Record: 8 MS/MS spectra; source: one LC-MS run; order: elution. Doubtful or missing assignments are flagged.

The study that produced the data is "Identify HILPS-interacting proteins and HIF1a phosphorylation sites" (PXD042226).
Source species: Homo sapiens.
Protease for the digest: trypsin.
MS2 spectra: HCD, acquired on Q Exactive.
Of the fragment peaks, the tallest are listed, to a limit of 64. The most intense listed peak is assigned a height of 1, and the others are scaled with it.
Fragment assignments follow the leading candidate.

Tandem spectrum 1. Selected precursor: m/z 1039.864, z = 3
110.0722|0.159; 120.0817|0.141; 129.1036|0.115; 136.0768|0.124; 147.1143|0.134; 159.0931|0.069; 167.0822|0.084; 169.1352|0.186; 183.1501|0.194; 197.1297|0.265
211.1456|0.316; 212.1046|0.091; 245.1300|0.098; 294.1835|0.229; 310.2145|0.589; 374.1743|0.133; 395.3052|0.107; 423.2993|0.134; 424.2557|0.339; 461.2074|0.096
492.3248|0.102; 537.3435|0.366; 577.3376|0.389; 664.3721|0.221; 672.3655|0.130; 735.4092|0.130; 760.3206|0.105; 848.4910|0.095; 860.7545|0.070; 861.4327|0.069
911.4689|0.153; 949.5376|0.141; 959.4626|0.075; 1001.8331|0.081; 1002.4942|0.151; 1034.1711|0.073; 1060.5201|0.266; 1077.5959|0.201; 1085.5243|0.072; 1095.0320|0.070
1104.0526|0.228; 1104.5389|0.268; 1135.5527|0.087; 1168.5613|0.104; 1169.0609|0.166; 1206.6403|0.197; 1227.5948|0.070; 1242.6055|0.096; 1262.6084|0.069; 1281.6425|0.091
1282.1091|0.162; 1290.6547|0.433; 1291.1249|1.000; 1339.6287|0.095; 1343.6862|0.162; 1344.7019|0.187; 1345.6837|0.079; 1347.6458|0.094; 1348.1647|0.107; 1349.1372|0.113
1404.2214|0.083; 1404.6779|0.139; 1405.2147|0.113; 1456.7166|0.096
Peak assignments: y1 = 147.1143 | y2 = 294.1835 | y3^2 = 197.1297 | y5 = 577.3376 | y6 = 664.3721 | y7 = 735.4092 | y8 = 848.4910 | y9 = 949.5376 | y10 = 1077.5959 | y11 = 1206.6403 | y12 = 1343.6862 | y12^2 = 672.3655 | y16^2 = 911.4689 | y20^2 = 1104.5389 | y21^2 = 1169.0609 | y22^2 = 1242.6055 | y23^2 = 1291.1249 | y24^2 = 1348.1647 | y25^2 = 1404.6779 | b2 = 211.1456 | b3 = 310.2145 | b4 = 423.2993 | b5 = 537.3435 | b20^2 = 1135.5527 | b22^2 = 1227.5948 | y1-18 = 129.1036 | y23-18^2 = 1282.1091 | y24-17^2 = 1339.6287 | b23-17^2 = 1262.6084 | a2 = 183.1501 | a4 = 395.3052 | parent-17^3 = 1034.1711 | internal NP = 212.1046 | internal PF = 245.1300 | internal PFE = 374.1743 | internal PVLN = 424.2557 | internal PFES = 461.2074 | imm. H = 110.0722 | imm. F = 120.0817 | imm. Y = 136.0768
Top candidate: IPVLNPFESPSDYSN(+0.98)LHEQTLASPSVFK (confidence 50%); alternatively IPVLNPFESPSDYSNLHEQTLASPSVFK selected as M+1 (confidence 30%)
Protein: Protein aurora borealis (BORA, Q6PGQ7); Protein positions: 19-46; Species: Homo sapiens; Neutral mass: 3116.570 Da

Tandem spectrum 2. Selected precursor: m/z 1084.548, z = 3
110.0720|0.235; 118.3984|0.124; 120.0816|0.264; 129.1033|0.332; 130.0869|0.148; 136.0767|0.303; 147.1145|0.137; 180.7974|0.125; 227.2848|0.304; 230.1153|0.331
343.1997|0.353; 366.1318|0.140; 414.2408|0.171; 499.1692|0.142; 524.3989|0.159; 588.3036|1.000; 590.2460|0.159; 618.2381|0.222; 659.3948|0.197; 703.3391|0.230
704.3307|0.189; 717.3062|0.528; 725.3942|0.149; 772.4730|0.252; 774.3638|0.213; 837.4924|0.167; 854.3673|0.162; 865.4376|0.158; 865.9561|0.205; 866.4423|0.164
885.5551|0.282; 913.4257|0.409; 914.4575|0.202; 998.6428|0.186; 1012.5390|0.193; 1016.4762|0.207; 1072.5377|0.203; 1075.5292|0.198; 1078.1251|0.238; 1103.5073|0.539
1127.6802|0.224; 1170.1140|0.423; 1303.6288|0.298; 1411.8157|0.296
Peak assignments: y5 = 659.3948 | y6 = 772.4730 | y7 = 885.5551 | y8 = 998.6428 | y9 = 1127.6802 | y12 = 1411.8157 | y21^2 = 1170.1140 | b5 = 618.2381 | b6 = 717.3062 | b8 = 913.4257 | a5 = 590.2460 | imm. H = 110.0720 | imm. Y = 136.0767
Top candidate: MADHYVPVPGGPNNNNYANVELILDIAK(+57.02)R (confidence 20%); alternatively MADHYVPVPGGPNNNNYANVELILD(+57.02)IAKR (confidence 15%)
Neutral mass: 3250.622 Da

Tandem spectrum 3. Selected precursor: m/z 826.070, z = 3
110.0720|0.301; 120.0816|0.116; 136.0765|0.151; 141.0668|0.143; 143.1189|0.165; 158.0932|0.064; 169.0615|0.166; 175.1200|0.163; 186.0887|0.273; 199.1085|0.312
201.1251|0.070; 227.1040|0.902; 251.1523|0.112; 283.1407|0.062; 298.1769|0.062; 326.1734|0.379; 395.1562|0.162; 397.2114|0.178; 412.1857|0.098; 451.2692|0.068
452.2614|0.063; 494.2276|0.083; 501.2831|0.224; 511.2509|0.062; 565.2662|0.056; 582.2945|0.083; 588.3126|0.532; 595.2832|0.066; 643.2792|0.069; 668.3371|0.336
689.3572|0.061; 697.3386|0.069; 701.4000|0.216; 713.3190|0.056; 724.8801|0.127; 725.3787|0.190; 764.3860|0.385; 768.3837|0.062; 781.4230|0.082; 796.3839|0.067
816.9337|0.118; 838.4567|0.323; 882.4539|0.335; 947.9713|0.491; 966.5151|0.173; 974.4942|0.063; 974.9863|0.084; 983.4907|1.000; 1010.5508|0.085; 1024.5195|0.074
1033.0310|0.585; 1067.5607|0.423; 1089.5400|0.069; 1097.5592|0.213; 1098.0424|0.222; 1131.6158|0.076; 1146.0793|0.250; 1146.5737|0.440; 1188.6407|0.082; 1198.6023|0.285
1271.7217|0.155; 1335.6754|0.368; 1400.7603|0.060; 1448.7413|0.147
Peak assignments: y1 = 175.1200 | y4 = 501.2831 | y5 = 588.3126 | y6 = 701.4000 | y7 = 838.4567 | y8 = 966.5151 | y9 = 1067.5607 | y10 = 1198.6023 | y11 = 1335.6754 | y11^2 = 668.3371 | y12 = 1448.7413 | y12^2 = 724.8801 | y13^2 = 781.4230 | y15^2 = 882.4539 | y16^2 = 947.9713 | y17^2 = 983.4907 | y18^2 = 1033.0310 | y19^2 = 1097.5592 | y20^2 = 1146.0793 | y20^3 = 764.3860 | b2 = 186.0887 | b3 = 283.1407 | b4 = 412.1857 | b5 = 511.2509 | b6 = 582.2945 | y17-18^2 = 974.4942 | y17-17^2 = 974.9863 | y18-17^2 = 1024.5195 | b2-17 = 169.0615 | b4-17 = 395.1562 | b5-17 = 494.2276 | b6-17 = 565.2662 | a2 = 158.0932 | internal PT = 199.1085 | internal SI = 201.1251 | internal PE = 227.1040 | internal IH = 251.1523 | internal ISP = 298.1769 | internal PEV = 326.1734 | internal PEVA = 397.2114 | internal SIIH = 451.2692 | internal PEVAMD = 643.2792 | imm. H = 110.0720 | y12^2 13C = 725.3787 | y20^2 13C = 1146.5737
Top candidate: ANPEVAMDSIIHMTQHISPTQR (confidence 90%)
Protein: Acetyl-CoA carboxylase 1 (ACACA, Q13085); Protein positions: 2310-2331; Species: Homo sapiens; Neutral mass: 2475.188 Da; Stretches of unproven order: A1-N2, D8-S9, P19-Q21

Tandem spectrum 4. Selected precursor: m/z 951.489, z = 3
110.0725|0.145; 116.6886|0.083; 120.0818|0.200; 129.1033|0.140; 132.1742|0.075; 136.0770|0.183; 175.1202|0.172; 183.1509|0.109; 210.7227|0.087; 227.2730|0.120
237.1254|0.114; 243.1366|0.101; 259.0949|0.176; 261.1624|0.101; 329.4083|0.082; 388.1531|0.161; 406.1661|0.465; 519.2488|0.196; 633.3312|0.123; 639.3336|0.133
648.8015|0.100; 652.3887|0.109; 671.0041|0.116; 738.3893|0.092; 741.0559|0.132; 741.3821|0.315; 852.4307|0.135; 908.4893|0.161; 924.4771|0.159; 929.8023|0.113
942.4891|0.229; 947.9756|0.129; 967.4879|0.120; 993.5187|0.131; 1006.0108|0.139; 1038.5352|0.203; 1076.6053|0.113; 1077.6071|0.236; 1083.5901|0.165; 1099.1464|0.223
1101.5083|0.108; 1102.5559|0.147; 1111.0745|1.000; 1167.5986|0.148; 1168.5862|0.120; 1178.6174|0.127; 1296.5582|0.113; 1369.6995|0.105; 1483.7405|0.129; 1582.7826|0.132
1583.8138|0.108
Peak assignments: y1 = 175.1202 | y7 = 852.4307 | y13 = 1483.7405 | y14 = 1582.7826 | y16^2 = 924.4771 | y17^2 = 1006.0108 | y19^2 = 1111.0745 | y20^2 = 1167.5986 | b2 = 259.0949 | b3 = 406.1661 | b4 = 519.2488 | b11 = 1369.6995 | y11-17^2 = 648.8015 | y19-17^2 = 1102.5559 | b3-18 = 388.1531 | internal FL = 261.1624 | internal PIYHQ = 639.3336 | imm. H = 110.0725 | imm. F = 120.0818 | imm. Y = 136.0770
Top candidate: EEFLIPIYHQVAVQFADLH(+57.02)DTPGR (confidence 30%); alternatively EEFLIPIYHQVAVQFADLHD(+57.02)TPGR (confidence 10%)
Neutral mass: 2851.445 Da

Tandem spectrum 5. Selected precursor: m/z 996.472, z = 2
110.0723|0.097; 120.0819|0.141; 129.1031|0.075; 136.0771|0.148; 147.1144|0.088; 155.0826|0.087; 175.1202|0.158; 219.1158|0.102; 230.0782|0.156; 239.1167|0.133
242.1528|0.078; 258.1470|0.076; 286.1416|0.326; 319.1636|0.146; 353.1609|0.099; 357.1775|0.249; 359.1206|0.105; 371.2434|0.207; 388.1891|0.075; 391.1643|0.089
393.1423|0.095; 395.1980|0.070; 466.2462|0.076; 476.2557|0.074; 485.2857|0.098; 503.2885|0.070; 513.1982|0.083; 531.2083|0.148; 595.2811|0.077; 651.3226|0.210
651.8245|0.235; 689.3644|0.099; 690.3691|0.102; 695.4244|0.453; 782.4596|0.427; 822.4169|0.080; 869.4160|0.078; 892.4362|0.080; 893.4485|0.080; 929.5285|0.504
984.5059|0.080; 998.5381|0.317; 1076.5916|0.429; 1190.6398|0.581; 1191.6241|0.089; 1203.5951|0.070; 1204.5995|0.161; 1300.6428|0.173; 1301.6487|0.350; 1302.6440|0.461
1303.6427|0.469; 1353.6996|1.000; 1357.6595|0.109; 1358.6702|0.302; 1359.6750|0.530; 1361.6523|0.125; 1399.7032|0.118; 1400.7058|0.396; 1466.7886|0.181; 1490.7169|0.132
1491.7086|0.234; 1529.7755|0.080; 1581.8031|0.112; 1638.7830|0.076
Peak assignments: y1 = 147.1144 | y3 = 319.1636 | y5 = 503.2885 | y6 = 689.3644 | y11 = 1203.5951 | y12 = 1300.6428 | y13 = 1357.6595 | b3 = 286.1416 | b4 = 357.1775 | y1-18 = 129.1031 | a3 = 258.1470 | imm. F = 120.0819
Top candidate: N(+0.98)GIAFMGPPSQAMWALGDK (confidence 90%)
Protein: Acetyl-CoA carboxylase 1 (ACACA, Q13085); Protein positions: 225-243; Species: Homo sapiens; Neutral mass: 1990.929 Da; Stretches of unproven order: N1-I3, F5-M6, P9-M13, A15-L16, G17-D18

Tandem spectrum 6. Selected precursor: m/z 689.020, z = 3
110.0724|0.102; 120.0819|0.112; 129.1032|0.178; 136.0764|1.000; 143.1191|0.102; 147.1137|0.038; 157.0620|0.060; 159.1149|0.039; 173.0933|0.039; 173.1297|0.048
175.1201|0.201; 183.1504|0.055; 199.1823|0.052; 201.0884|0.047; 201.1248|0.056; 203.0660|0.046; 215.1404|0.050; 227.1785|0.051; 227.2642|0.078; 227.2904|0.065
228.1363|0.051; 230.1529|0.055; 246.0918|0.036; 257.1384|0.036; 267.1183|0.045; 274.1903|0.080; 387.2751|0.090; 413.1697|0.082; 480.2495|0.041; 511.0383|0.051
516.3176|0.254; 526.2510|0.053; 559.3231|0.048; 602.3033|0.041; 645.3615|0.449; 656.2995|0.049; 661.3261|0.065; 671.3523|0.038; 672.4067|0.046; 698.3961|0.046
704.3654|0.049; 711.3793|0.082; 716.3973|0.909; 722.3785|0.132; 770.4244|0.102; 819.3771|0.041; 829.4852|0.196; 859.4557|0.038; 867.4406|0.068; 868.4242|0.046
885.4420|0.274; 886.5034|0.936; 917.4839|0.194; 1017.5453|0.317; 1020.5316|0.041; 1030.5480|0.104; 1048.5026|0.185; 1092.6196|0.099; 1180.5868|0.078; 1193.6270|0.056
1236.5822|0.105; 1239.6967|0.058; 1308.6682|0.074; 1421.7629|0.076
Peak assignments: y1 = 175.1201 | y2 = 274.1903 | y3 = 387.2751 | y4 = 516.3176 | y5 = 645.3615 | y6 = 716.3973 | y7 = 829.4852 | y8 = 886.5034 | y9 = 1017.5453 | b2 = 230.1529 | b4 = 480.2495 | b6 = 722.3785 | b7 = 885.4420 | b8 = 1048.5026 | b10 = 1236.5822 | y6-18 = 698.3961 | b6-18 = 704.3654 | b7-18 = 867.4406 | b7-17 = 868.4242 | internal AE-28 = 173.0933 | internal SL-28 = 173.1297 | internal AE = 201.0884 | internal SL = 201.1248 | imm. Y = 136.0764
Top candidate: TKYSLQ(+0.98)YYMGLAEELVR (confidence 95%)
Protein: Pyruvate carboxylase, mitochondrial (PC, P11498); Protein positions: 716-732; Species: Homo sapiens; Neutral mass: 2064.038 Da; Stretches of unproven order: T1-K2, Y3-S4, L5-Q6

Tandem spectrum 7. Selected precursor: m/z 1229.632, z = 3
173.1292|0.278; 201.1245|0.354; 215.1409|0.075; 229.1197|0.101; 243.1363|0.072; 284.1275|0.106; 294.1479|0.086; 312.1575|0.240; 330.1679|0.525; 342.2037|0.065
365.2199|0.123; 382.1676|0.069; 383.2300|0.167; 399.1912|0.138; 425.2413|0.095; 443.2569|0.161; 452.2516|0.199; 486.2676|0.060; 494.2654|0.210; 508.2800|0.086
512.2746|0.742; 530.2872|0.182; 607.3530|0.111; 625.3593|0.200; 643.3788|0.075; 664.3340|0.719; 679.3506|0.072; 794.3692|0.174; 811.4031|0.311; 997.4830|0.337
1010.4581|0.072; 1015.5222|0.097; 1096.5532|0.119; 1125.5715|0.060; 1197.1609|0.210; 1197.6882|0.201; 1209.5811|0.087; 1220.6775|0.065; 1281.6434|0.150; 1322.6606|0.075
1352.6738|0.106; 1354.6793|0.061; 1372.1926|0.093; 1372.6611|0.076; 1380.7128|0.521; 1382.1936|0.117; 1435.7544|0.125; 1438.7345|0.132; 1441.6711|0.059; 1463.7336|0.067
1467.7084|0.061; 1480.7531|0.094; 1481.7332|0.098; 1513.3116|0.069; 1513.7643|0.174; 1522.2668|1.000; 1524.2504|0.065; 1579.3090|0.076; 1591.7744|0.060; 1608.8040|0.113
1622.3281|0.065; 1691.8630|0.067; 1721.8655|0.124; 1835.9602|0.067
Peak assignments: y3 = 365.2199 | y4 = 452.2516 | y6 = 664.3340 | y7 = 811.4031 | y8 = 997.4830 | y9 = 1096.5532 | y11 = 1281.6434 | y12 = 1352.6738 | y14 = 1608.8040 | y15 = 1721.8655 | y25^2 = 1380.7128 | y28^2 = 1522.2668 | y30^2 = 1622.3281 | b2 = 201.1245 | b3 = 330.1679 | b4 = 443.2569 | b5 = 530.2872 | y7-17 = 794.3692 | y14-17 = 1591.7744 | y25-17^2 = 1372.1926 | y28-17^2 = 1513.7643 | b3-18 = 312.1575 | b4-18 = 425.2413 | b5-18 = 512.2746 | b6-18 = 625.3593 | a2 = 173.1292 | internal EL-28 = 215.1409 | internal VE = 229.1197 | internal EL = 243.1363 | internal PAD = 284.1275 | internal VEL = 342.2037
Top candidate: TVELSIPADPANLDSEAKIIQQAGQVWFPDSAFK selected as M+1 (confidence 90%)
Protein: Acetyl-CoA carboxylase 1 (ACACA, Q13085); Protein positions: 1992-2025; Species: Homo sapiens; Neutral mass: 3685.874 Da (M+1 peak); Stretches of unproven order: T1-V2, P7-D9, P10-I19, G24-Q25, P29-D30, A32-K34

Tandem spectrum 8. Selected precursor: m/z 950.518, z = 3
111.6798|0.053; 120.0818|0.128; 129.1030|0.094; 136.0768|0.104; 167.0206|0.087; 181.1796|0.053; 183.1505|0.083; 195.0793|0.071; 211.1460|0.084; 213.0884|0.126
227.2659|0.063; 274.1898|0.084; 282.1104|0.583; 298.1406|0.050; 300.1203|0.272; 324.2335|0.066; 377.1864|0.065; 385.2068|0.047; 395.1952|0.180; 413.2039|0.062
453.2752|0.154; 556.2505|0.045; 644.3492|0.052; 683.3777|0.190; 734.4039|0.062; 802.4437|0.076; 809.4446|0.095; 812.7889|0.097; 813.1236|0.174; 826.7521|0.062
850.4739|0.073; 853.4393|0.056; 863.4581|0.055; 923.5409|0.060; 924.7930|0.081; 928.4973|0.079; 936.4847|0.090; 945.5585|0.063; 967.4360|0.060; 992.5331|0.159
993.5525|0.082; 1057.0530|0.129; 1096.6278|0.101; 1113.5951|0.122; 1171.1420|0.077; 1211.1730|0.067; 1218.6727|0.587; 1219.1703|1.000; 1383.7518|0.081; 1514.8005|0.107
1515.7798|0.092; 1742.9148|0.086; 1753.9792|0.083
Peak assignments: y6 = 683.3777 | y13 = 1383.7518 | y14 = 1514.8005 | y16 = 1742.9148 | y18^2 = 992.5331 | y19^2 = 1057.0530 | y20^2 = 1113.5951 | y22^2 = 1218.6727 | y23^3 = 850.4739 | b2 = 213.0884 | b3 = 300.1203 | b4 = 413.2039 | y1-18 = 129.1030 | y16-17^2 = 863.4581 | b2-18 = 195.0793 | b3-18 = 282.1104 | b4-18 = 395.1952 | a4 = 385.2068 | internal LP-28 = 183.1505 | internal LP = 211.1460 | internal PLLE = 453.2752 | y22^2 13C = 1219.1703
Top candidate: DPSLPLLELQDIMTSVSGRIPPNVEK selected as M+1 (confidence 90%)
Protein: Acetyl-CoA carboxylase 1 (ACACA, Q13085); Protein positions: 891-916; Species: Homo sapiens; Neutral mass: 2848.532 Da (M+1 peak); Stretches of unproven order: D1-P2, P5-L6, L9-Q10, D11-I12, T14-I20, P21-K26